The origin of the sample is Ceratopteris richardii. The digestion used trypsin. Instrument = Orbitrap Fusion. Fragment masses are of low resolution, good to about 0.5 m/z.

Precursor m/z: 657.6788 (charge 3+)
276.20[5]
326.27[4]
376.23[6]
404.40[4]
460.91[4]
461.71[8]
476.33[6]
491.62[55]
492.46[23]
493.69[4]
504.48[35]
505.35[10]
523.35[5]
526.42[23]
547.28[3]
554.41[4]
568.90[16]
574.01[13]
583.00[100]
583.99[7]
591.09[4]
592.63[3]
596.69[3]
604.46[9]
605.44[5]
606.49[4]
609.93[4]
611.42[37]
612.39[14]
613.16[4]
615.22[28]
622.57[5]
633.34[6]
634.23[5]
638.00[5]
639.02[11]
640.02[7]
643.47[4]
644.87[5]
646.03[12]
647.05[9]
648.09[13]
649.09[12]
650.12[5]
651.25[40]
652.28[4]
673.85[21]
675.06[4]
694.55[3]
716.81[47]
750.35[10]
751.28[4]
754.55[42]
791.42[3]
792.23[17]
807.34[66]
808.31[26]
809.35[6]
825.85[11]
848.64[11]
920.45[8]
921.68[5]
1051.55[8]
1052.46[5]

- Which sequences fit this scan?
  KPAHLFLDEIGVPYDEK
ID confidence: 99%
Runners-up: -

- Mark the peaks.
  276.20 (y2), 460.91 (y8^2), 461.71 (b8^2), 526.42 (b9^2), 547.28 (b5), 554.41 (y4), 574.01 (b10-18^2 or y10-18^2), 583.00 (b10^2 or y10^2), 611.42 (b11^2), 615.22 (y16^3), 633.34 (y5-18), 651.25 (y5), 652.28 (y5 iso1), 694.55 (b6), 750.35 (y6), 751.28 (y6 iso1), 807.34 (y7), 808.31 (y7 iso1), 848.64 (b15^2), 920.45 (y8), 1051.55 (b9), 1052.46 (b9 iso1)